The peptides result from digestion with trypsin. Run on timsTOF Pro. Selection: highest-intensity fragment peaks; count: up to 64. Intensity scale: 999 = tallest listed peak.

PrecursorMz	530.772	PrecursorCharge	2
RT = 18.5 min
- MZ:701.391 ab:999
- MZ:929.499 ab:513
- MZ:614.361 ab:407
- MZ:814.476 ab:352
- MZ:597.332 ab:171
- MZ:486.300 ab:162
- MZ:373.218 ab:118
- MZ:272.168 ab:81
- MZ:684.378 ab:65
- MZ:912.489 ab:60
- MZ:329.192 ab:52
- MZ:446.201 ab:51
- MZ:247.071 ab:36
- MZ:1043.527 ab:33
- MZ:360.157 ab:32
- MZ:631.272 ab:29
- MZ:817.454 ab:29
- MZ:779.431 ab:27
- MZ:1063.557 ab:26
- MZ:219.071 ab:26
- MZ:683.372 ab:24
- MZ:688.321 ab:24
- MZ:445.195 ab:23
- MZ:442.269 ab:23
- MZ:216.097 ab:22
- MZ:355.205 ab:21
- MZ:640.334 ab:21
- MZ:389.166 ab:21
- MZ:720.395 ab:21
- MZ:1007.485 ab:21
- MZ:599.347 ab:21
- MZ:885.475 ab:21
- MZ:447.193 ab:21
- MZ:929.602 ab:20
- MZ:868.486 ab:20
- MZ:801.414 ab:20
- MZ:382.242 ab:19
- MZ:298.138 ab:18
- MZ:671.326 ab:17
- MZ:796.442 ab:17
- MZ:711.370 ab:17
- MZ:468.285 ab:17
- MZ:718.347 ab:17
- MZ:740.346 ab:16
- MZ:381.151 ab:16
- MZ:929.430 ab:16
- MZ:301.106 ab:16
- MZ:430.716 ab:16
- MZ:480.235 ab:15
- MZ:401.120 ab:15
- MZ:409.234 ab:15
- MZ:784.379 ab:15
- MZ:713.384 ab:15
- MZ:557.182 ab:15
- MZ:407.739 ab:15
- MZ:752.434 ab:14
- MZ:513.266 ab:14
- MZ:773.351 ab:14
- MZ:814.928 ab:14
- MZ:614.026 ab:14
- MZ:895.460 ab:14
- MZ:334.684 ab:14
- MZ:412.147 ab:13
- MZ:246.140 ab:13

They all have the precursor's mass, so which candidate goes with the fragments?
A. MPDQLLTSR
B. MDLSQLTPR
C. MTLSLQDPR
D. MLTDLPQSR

Best fit: B
Matched b and y ions by option: 1 for A, 12 for B, 2 for C and 1 for D.

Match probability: 0.99
Peaks accounted for: 272.168: y2; 373.218: y3; 486.300: y4; 614.361: y5; 701.391: y6; 814.476: y7; 407.739: y7^2; 929.499: y8; 247.071: b2; 360.157: b3; 447.193: b4; 688.321: b6; 355.205: y3-18; 468.285: y4-18; 597.332: y5-17; 683.372: y6-18; 684.378: y6-17; 912.489: y8-17; 216.097: int(SQ)